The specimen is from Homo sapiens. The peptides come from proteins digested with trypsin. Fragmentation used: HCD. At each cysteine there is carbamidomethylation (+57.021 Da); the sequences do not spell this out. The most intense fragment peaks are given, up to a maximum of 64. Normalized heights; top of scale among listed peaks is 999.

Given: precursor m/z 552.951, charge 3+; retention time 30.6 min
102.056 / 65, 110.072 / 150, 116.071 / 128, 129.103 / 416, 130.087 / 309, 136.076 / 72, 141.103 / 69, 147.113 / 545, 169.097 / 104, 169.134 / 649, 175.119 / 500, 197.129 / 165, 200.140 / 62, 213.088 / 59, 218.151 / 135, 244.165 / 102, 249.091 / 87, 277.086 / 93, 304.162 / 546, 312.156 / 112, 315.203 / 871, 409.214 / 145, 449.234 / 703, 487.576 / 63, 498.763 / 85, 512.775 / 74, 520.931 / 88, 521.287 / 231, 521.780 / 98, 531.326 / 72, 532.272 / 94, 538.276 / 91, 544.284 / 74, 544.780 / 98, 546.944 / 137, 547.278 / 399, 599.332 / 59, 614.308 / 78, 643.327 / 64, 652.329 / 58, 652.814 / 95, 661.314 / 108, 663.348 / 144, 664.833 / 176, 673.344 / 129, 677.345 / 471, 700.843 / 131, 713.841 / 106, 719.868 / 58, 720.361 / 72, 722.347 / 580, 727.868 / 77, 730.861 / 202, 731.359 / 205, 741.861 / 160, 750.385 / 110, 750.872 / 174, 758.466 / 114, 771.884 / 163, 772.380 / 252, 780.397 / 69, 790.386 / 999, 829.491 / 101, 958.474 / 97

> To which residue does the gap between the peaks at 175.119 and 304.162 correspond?
The spacing comes out at 129.043. That corresponds to glutamate (E), residue mass 129.043.

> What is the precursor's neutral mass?
M = (m/z − 1.00728) × 3 = 1655.831 Da.

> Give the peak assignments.
102.06 -> imm(E), 169.13 -> a2, 175.12 -> y1, 197.13 -> b2, 304.16 -> y2, 312.16 -> b3, 409.21 -> y6++, 449.23 -> y11+++, 487.58 -> y12+++, 498.76 -> b9++, 532.27 -> y4, 546.94 -> prec-H2O+++, 547.28 -> prec-NH3+++, 614.31 -> y10-NH3++, 661.31 -> y5, 664.83 -> y11-NH3++, 673.34 -> y11++, 677.35 -> b12++, 722.35 -> y12-NH3++, 730.86 -> y12++, 731.36 -> y12++ iso1, 741.86 -> b13++, 771.88 -> y13-NH3++, 772.38 -> y13-NH3++ iso1, 780.40 -> y13++

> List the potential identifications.
1. PVDTAAREREVEER: almost certain, 99%